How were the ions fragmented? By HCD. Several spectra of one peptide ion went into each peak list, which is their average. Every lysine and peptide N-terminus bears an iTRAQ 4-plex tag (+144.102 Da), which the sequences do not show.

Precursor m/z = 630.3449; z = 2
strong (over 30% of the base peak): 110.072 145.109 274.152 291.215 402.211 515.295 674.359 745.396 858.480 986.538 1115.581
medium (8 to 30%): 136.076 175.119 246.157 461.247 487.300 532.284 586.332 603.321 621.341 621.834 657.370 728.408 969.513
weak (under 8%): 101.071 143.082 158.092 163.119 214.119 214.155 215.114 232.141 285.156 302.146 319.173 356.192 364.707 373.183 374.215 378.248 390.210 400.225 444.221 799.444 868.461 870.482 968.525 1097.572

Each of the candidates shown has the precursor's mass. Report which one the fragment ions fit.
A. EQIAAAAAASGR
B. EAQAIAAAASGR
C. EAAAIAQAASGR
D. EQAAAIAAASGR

A = EQIAAAAAASGR.

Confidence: near certain, 99%
Interpreted peaks:
mz,ion
745.396,y9
402.211,b2
674.359,y8
986.538,y11
858.480,y10
145.109,intact tag
274.152,b1
515.295,b3
603.321,y7
586.332,b4
246.157,a1
532.284,y6
175.119,y1
657.370,b5
487.300,a3
621.834,prec-NH3^2
728.408,b6
621.341,prec-H2O^2
461.247,y5
969.513,y11-NH3
799.444,b7
158.092,y1-NH3
101.071,immonium Q
302.146,y3-NH3
374.215,a2
390.210,y4
285.156,int AAAA
214.119,int AAA
319.173,y3
968.525,y11-H2O
215.114,y2-NH3
232.141,y2
870.482,b8
373.183,y4-NH3
444.221,y5-NH3
143.082,int AA